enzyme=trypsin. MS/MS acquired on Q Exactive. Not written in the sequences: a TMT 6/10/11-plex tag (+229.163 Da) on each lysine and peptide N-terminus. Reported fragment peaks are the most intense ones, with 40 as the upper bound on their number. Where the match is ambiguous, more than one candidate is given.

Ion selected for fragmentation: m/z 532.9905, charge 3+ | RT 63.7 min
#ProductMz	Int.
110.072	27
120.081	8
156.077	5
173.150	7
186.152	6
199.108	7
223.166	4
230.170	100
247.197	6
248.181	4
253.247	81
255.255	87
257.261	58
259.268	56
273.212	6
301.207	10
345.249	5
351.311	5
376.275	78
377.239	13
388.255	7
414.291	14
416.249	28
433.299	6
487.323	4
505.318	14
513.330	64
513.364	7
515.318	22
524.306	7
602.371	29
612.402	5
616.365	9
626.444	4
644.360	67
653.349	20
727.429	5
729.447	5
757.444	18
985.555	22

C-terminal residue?
The residue is lysine (K).

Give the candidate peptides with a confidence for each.
WVEILDVHK, probability 99%

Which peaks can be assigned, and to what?
110.072 is immonium H, 230.170 is tag ion, 376.275 is y1, 388.255 is a1, 416.249 is b1, 487.323 is a2, 513.330 is y2, 515.318 is b2, 612.402 is y3, 616.365 is a3, 644.360 is b3, 727.429 is y4, 729.447 is a4, 757.444 is b4, 985.555 is b6

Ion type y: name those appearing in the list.
y1, y2, y3 and y4.

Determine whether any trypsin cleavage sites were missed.
It has none.

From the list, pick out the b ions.
b1, b2, b3, b4 and b6.